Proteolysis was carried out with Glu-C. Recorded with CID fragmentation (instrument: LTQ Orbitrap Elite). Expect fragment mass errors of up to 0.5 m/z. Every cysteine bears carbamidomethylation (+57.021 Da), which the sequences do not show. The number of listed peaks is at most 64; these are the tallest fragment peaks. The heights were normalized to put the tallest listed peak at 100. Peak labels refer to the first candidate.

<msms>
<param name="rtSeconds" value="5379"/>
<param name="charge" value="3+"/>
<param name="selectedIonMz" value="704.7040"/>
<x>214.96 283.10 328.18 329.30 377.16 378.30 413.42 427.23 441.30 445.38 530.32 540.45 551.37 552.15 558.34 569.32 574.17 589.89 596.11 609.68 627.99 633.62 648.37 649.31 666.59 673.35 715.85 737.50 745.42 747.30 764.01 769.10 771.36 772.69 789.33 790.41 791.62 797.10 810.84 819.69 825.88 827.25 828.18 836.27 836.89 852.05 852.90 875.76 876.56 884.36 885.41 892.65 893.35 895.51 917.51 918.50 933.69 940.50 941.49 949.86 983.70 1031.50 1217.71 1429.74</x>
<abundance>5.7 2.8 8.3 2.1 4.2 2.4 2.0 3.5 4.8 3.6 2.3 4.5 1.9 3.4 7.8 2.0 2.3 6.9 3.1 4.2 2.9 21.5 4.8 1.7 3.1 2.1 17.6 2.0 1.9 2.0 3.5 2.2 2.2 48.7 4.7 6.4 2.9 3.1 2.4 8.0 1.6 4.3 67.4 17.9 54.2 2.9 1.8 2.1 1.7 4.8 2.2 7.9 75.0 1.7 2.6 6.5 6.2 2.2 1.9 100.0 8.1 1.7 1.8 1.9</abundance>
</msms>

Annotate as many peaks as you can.
648.37 y6
1217.71 y11
1429.74 y13
715.85 y13 2+
772.69 y14 2+
836.89 y15 2+
893.35 y16 2+
949.86 y17 2+
633.62 y17 3+
214.96 b2
328.18 b3
441.30 b4
569.32 b5
895.51 b8
797.10 b14 2+
940.50 y17-H2O 2+
649.31 y6 iso1

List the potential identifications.
TLLIQNPDSFVHVKGDVTE
Posterior probability: 0.99

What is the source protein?
Uncharacterized oxidoreductase C30D10.05c (SPBC30D10.05c, O14351), residues 45 to 63.